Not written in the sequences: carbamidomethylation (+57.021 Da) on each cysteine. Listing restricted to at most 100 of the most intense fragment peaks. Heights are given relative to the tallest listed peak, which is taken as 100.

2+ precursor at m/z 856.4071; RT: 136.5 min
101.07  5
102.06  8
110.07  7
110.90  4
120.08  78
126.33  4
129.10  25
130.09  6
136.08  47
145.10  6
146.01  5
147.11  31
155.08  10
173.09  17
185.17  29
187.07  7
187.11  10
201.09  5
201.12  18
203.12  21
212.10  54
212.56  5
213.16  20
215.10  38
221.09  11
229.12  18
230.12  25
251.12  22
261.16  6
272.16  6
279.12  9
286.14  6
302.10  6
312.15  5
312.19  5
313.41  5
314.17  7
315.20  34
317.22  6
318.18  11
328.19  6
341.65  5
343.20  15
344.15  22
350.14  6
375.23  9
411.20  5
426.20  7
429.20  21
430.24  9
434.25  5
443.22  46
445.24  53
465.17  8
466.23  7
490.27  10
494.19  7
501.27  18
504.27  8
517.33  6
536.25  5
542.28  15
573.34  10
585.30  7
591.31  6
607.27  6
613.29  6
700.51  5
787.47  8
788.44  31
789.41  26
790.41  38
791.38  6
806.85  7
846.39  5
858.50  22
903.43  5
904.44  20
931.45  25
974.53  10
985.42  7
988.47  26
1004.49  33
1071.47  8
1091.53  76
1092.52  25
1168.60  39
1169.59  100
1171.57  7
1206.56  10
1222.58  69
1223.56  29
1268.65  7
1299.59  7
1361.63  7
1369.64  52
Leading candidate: ATGLFMSTNGN[Deamidated]LEDLK [80%]; alternatively ATGLFMSTN[Deamidated]GNLEDLK [10%]
These differ only in where the modification sits.
Protein match: Beta/gamma crystallin domain-containing protein 1 (CRYBG1, Q9Y4K1)
Protein's organism: Homo sapiens
Measured neutral mass: 1710.800 Da
Identified fragments (top candidate): imm E 102.06 | imm F 120.08 | y1-H2O 129.10 | y1-NH3 130.09 | a2 145.10 | y1 147.11 | b2-H2O 155.08 | b2 173.09 | b3-H2O 212.10 | b3 230.12 | internal-TGL 272.16 | internal-GN[Deamidated]L 286.14 | a4 315.20 | internal-GLF 318.18 | b4 343.20 | y3 375.23 | y8-H2O(2+) 443.22 | b5 490.27 | y4 504.27 | y7 789.41 | b8-H2O 791.38 | y9 1004.49 | y10 1091.53 | y11 1222.58 | y12 1369.64

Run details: This one is from Homo sapiens. Conditions of this sample: material: cell line. Protease used: trypsin. Fragmentation mode: HCD.